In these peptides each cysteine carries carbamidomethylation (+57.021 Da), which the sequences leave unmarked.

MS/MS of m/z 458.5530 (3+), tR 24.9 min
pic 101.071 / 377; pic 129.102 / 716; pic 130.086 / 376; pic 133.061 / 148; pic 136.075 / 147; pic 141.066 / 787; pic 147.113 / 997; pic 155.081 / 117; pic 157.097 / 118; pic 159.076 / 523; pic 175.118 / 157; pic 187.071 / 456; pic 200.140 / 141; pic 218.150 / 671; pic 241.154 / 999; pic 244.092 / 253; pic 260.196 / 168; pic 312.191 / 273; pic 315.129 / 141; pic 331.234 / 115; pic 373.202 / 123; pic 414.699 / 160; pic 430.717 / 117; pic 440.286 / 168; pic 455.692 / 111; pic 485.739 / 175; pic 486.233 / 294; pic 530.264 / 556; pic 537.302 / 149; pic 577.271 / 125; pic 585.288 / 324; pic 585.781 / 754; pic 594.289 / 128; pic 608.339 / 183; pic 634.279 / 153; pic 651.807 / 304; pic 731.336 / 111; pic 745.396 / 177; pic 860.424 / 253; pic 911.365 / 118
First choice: ADQAQDHAYNLK
Certainty: 0.99
Runners-up: -
PTMs: none
Molecular formula: C58H88N18O21
Calculated mass: 1372.6371 Da
Precursor mass error: +0.0 ppm
Share of listed intensity explained: 63%
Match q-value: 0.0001
Order not shown by the fragments: A4-Q5, Y9-N10
Ion assignments:
- immonium Q, 101.071
- y1-H2O, 129.102
- y1-NH3, 130.086
- immonium Y, 136.075
- y1, 147.113
- a2, 159.076
- b2, 187.071
- internal DQ, 244.092
- y2, 260.196
- b3, 315.129
- y6²⁺, 373.202
- y7²⁺, 430.717
- y8-H2O²⁺, 485.739
- y8-NH3²⁺, 486.233
- y9²⁺, 530.264
- y4, 537.302
- y10-H2O²⁺, 585.288
- y10-NH3²⁺, 585.781
- y10²⁺, 594.289
- y5, 608.339
- y11²⁺, 651.807
- y6, 745.396
- y7, 860.424

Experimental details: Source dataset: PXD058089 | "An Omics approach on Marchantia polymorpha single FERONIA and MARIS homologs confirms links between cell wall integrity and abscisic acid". Species of origin: Marchantia polymorpha. Sample conditions: run type: fraction series; material: thallus with rhizoids; pooled conditions: Tak-1, Tak-2, Mpfer-1, Mpmri-1; extract: strong cation exchange fractionation; fraction: SCX fraction 6. The digest was prepared with trypsin. The instrument was Q Exactive Plus, and the fragmentation method was HCD.